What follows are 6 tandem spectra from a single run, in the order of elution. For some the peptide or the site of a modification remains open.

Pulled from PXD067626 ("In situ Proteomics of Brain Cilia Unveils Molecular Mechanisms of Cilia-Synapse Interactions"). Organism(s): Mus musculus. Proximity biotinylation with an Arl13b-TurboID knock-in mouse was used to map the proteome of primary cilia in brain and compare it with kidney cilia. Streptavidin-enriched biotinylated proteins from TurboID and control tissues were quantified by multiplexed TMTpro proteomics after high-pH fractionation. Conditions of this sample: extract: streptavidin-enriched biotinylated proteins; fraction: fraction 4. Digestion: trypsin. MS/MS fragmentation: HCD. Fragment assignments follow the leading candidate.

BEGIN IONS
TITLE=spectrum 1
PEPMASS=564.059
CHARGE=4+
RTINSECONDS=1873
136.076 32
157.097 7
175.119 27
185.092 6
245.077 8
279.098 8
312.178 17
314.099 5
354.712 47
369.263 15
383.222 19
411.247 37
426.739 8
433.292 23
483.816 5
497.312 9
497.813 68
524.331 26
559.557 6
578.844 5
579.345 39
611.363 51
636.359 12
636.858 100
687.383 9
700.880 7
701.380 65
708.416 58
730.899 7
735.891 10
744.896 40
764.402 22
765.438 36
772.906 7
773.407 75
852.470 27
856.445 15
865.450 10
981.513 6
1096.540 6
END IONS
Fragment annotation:
175.119,y(1) +R
312.178,y(2) +H
411.247,y(3) +V
524.331,y(4) +I
611.363,y(5) +S
708.416,y(6) +P
354.712,y(6)²⁺
765.438,y(7) +G
383.222,y(7)²⁺
852.470,y(8) +S
426.739,y(8)²⁺
981.513,y(9) +E
1096.540,y(10) +D
369.263,b(1)²⁺ +(+304.21)-K(+304.21)
433.292,b(2)²⁺ +Q
497.813,b(3)²⁺ +E
579.345,b(4)²⁺ +Y
636.858,b(5)²⁺ +D
701.380,b(6)²⁺ +E
744.896,b(7)²⁺ +S
773.407,b(8)²⁺ +G
865.450,b(10)²⁺ +PS
735.891,b(7)-H2O²⁺
764.402,b(8)-H2O²⁺
856.445,b(10)-H2O²⁺
559.557,precursor-H2O⁴⁺
157.097,int. PS-CO
185.092,int. PS
245.077,int. DE
279.098,int. YD
136.076,imm. Y
Best candidate: (+304.21)-K(+304.21)QEYDESGPSIVHR
Match confidence: 99%
Also possible: n/a
Observed mass: 2252.207 Da; Order not fixed by the main ion series: none

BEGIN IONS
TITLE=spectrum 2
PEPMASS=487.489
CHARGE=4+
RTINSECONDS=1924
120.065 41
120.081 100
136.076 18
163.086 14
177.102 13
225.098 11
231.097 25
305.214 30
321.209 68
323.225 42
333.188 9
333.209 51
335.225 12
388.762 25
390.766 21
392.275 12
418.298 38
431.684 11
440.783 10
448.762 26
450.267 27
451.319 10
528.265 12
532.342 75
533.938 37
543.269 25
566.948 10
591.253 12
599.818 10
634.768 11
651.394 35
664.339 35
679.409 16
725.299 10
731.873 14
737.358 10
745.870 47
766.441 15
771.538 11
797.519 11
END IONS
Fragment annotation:
120.065,y(1) +T
591.253,y(10)²⁺
634.768,y(11)²⁺ +S
418.298,b(1) +(+304.21)-L
532.342,b(2) +N
679.409,b(3) +F
766.441,b(4) +S
599.818,b(8)²⁺
664.339,b(9)²⁺ +E
745.870,b(10)²⁺ +Y
543.269,b(11)³⁺ +H
566.948,b(12)³⁺ +A
231.097,y(2)-H2O
737.358,b(10)-NH3²⁺
225.098,int. SH
120.081,imm. F
136.076,imm. Y
305.214,intact tag
Best candidate: (+304.21)-LNFSHGTHEYHAET
Match confidence: 99%
Also possible: n/a
Observed mass: 1945.927 Da; Order not fixed by the main ion series: H5-H8

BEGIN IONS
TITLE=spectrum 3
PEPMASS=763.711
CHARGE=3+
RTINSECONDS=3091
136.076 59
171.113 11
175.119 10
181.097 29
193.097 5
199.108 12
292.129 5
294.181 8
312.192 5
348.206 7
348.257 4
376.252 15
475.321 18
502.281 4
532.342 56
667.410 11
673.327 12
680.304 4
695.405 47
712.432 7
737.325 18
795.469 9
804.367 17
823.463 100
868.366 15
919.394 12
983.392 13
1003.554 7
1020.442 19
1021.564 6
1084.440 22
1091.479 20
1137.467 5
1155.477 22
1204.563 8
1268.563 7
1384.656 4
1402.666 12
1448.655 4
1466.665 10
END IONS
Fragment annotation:
175.119,y(1) +R
680.304,y(5)
737.325,y(6) +G
868.366,y(7) +M
983.392,y(8) +D
1084.440,y(9) +T
1155.477,y(10) +A
1268.563,y(11) +L
1466.665,y(13) +PT
376.252,b(1) +(+304.21)-A
475.321,b(2) +V
532.342,b(3) +G
695.405,b(4) +Y
823.463,b(5) +Q
1021.564,b(7) +PT
673.327,y(6)-CH4SO
804.367,y(7)-CH4SO
919.394,y(8)-CH4SO
1020.442,y(9)-CH4SO
1091.479,y(10)-CH4SO
1137.467,y(10)-H2O
1204.563,y(11)-CH4SO
1402.666,y(13)-CH4SO
1448.655,y(13)-H2O
1003.554,b(7)-H2O
348.257,a(1)
667.410,a(4)
795.469,a(5)
171.113,int. PT-CO
181.097,int. PT-H2O
199.108,int. PT
292.129,int. YQ
294.181,int. PTL-H2O
312.192,int. PTL
136.076,imm. Y
Best candidate: (+304.21)-AVGYQPTLATDMGTM(+15.99)QER
Match confidence: 99%
Also possible: n/a
Observed mass: 2288.111 Da; Order not fixed by the main ion series: P6-T7, T14-E17

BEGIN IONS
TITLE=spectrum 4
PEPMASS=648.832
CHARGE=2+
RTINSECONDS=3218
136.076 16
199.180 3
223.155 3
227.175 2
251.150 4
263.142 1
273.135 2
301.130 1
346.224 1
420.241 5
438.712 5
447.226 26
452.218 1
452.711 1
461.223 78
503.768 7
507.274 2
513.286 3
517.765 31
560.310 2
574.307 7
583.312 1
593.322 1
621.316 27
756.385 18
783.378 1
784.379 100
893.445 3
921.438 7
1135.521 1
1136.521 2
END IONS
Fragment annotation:
263.142,y(2) +LM
513.286,y(4) +HL
420.241,b(1) +(+304.21)-D
507.274,b(2) +S
621.316,b(3) +N
784.379,b(4) +Y
921.438,b(5) +H
461.223,b(5)²⁺
517.765,b(6)²⁺ +L
574.307,b(7)²⁺ +L
452.218,b(5)-H2O²⁺
452.711,b(5)-NH3²⁺
593.322,a(3)
756.385,a(4)
893.445,a(5)
199.180,int. LL-CO
223.155,int. HL-CO
227.175,int. LL
251.150,int. HL
273.135,int. YH-CO
301.130,int. YH
136.076,imm. Y
Best candidate: (+304.21)-DSNYHLLM
Match confidence: 99%
Also possible: n/a
Observed mass: 1295.649 Da; Order not fixed by the main ion series: none

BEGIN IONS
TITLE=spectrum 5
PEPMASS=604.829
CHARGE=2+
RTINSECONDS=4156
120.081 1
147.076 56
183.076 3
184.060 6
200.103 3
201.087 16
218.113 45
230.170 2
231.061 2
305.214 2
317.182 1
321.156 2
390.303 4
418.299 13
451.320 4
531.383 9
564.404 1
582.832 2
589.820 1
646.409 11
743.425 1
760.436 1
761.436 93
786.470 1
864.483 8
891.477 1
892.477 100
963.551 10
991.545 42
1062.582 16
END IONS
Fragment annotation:
147.076,y(1) +Q
218.113,y(2) +A
317.182,y(3) +V
418.299,b(1) +(+304.21)-L
531.383,b(2) +I
646.409,b(3) +D
761.436,b(4) +D
892.477,b(5) +M
991.545,b(6) +V
1062.582,b(7) +A
200.103,y(2)-H2O
201.087,y(2)-NH3
743.425,b(4)-H2O
390.303,a(1)
864.483,a(5)
963.551,a(6)
231.061,int. DD
305.214,intact tag
Best candidate: (+304.21)-LIDDMVAQ
Match confidence: 99%
Also possible: n/a
Observed mass: 1207.643 Da; Order not fixed by the main ion series: none

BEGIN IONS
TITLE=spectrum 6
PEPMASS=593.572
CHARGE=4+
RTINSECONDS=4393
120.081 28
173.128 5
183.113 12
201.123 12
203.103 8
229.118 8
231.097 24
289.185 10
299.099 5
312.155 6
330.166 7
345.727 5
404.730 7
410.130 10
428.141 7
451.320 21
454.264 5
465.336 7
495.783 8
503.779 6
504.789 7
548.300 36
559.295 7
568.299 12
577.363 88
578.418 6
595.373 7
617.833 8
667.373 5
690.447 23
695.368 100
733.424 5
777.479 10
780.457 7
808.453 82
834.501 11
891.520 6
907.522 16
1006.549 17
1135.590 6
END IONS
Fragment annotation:
451.320,y(1) +K(+304.21)
595.373,y(3) +GS
1006.549,y(8)
503.779,y(8)²⁺
1135.590,y(9) +E
568.299,y(9)²⁺
617.833,y(10)²⁺ +V
548.300,b(3) +(+304.21)-GAD
695.368,b(4) +F
808.453,b(5) +L
907.522,b(6) +V
577.363,y(3)-H2O
289.185,y(3)-H2O²⁺
690.447,y(4)-H2O
345.727,y(4)-H2O²⁺
777.479,y(5)-H2O
834.501,y(6)-H2O
891.520,y(7)-H2O
559.295,y(9)-H2O²⁺
667.373,a(4)
780.457,a(5)
173.128,int. VT-CO
183.113,int. VT-H2O
201.123,int. VT
203.103,int. TE-CO
229.118,int. EV
231.097,int. TE
299.099,int. N(-17.03)GGS
312.155,int. VTE-H2O
330.166,int. VTE
120.081,imm. F
Best candidate: (+304.21)-GADFLVTEVEN(-17.03)GGSLGSK(+304.21)
Match confidence: 70%
Also possible: n/a
Observed mass: 2370.259 Da